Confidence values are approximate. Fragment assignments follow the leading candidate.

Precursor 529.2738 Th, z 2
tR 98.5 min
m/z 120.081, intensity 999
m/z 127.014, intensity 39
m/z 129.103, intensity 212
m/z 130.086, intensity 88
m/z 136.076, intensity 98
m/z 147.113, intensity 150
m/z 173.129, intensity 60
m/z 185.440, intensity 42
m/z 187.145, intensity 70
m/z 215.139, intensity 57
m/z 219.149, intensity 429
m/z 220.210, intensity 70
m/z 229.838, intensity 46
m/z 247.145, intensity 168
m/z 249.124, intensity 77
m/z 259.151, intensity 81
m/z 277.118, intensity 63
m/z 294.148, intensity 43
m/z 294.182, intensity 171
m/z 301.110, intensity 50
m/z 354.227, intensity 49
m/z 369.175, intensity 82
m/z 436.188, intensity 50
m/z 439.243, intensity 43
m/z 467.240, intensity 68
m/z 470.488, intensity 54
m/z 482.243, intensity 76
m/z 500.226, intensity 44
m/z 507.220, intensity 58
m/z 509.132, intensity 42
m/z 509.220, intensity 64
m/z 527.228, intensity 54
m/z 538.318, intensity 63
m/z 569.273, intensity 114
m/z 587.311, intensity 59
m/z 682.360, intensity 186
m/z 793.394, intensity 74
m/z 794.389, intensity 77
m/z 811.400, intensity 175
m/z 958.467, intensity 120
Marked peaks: y1 +K (147.113), y2 +F (294.182), y4 +GM (482.243), y5 +S (569.273), y6 +L (682.360), y7 +E (811.400), y8 +F (958.467), b2 +VF (247.145), y1-H2O (129.103), y1-NH3 (130.086), y7-H2O (793.394), a2 (219.149), internal FE-CO (249.124), internal FE (277.118), imm(F) (120.081)
Sequences that fit:
- VFELSGMFK (0.99)
Mods: none
Error: +1.6 ppm
Cleavages seen: 7 of 8
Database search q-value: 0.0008
Observed mass: 1056.533 Da

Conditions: Cell pellets lysed by bead beating in TEAB/NaDOC/B-PER, TCA precipitation, reduction, alkylation, trypsin digestion, HLB SPE; nanoLC C18 (EASY-nLC 1200) with Q Exactive Plus Orbitrap, DDA top 10, label-free quantification. Sample conditions: organism: Clostridium kluyveri-dominated enrichment culture; material: cell pellet; medium: mineral medium. Digestion: trypsin. Fragmentation was done with HCD.